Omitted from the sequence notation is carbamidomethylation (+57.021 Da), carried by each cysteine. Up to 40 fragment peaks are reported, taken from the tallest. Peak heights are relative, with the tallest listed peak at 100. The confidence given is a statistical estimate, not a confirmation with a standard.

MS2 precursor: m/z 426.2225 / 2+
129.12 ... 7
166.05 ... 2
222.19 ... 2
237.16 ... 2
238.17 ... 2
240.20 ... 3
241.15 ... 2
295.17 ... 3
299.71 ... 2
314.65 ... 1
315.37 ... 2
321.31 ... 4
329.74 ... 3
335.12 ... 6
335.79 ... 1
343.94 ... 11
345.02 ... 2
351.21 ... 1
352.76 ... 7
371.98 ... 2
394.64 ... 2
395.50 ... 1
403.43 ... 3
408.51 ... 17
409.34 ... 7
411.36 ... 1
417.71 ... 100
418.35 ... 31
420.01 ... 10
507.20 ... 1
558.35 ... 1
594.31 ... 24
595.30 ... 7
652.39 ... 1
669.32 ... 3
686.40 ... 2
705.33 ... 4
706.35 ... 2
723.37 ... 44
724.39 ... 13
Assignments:
723.37 → y6+
594.31 → y5+
724.39 → y6+ iso1
343.94 → b6++
595.30 → y5+ iso1
705.33 → y6-H2O+
669.32 → b6-NH3+
240.20 → b2-H2O+
166.05 → y1+
Assignment: KESRNAF [99%]
Mods: none
Chemical formula: C36H58N12O12
Calculated monoisotopic mass: 850.4297 Da
Mass error: +0.9 ppm
Intensity explained: 33%
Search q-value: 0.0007
Order not shown by the fragments: S3-A6

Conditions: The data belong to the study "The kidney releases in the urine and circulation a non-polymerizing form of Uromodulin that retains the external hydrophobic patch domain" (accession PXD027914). Material from Homo sapiens was analysed. Sample conditions: method: Orbitrap Fusion Lumos, chymotrypsin digest, CID. The protease here was chymotrypsin. For these spectra the fragmentation method was CID. Fragment tolerance: 0.5 m/z.